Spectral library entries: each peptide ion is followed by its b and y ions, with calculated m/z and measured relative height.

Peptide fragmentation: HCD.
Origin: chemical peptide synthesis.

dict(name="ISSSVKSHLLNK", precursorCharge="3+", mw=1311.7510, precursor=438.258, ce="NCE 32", msms=[(147.113, 28, "y1"), (201.123, 25, "b2"), (261.156, 59, "y2"), (312.695, 2, "y5²⁺"), (356.211, 4, "y6²⁺"), (374.240, 26, "y3"), (413.725, 12, "b8²⁺"), (420.259, 16, "y7²⁺"), (469.793, 13, "y8²⁺"), (487.324, 17, "y4"), (513.309, 25, "y9²⁺"), (556.825, 44, "y10²⁺"), (600.341, 100, "y11²⁺"), (602.351, 2, "b6"), (624.383, 14, "y5"), (711.415, 44, "y6"), (826.442, 14, "b8"), (839.510, 35, "y7"), (938.578, 8, "y8"), (939.526, 15, "b9"), (1025.610, 6, "y9")])

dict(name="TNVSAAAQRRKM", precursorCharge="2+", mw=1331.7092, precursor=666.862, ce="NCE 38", msms=[(216.098, 100, "b2"), (315.166, 14, "b3"), (434.254, 10, "y3"), (528.289, 9, "b10²⁺"), (592.336, 69, "b11²⁺"), (616.338, 12, "y11²⁺"), (931.525, 6, "y8"), (1018.557, 11, "y9")])

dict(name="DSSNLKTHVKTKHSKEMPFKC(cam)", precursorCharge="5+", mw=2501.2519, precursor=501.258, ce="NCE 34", msms=[(179.048, 100, "y1"), (203.066, 15, "b2"), (276.136, 29, "y4²⁺"), (307.143, 27, "y2"), (341.656, 1, "y5²⁺"), (388.516, 4, "y9³⁺"), (442.217, 3, "b8²⁺"), (447.249, 2, "b12³⁺"), (454.212, 12, "y3"), (513.741, 4, "y8²⁺"), (551.265, 42, "y4"), (582.270, 5, "y9²⁺"), (607.659, 2, "b16³⁺"), (619.987, 4, "y15³⁺"), (645.320, 3, "b6"), (646.318, 3, "y10²⁺"), (662.685, 3, "y16³⁺"), (670.370, 2, "b12²⁺"), (682.305, 4, "y5"), (696.842, 3, "y11²⁺"), (700.380, 4, "y17³⁺"), (760.889, 2, "y12²⁺"), (811.348, 2, "y6")])

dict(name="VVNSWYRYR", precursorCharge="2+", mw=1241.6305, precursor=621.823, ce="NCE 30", msms=[(175.119, 100, "y1"), (199.144, 72, "b2"), (338.182, 18, "y2"), (465.733, 19, "y6²⁺"), (522.754, 48, "y7²⁺"), (572.288, 45, "y8²⁺"), (1044.501, 22, "y7"), (1068.526, 17, "b8")])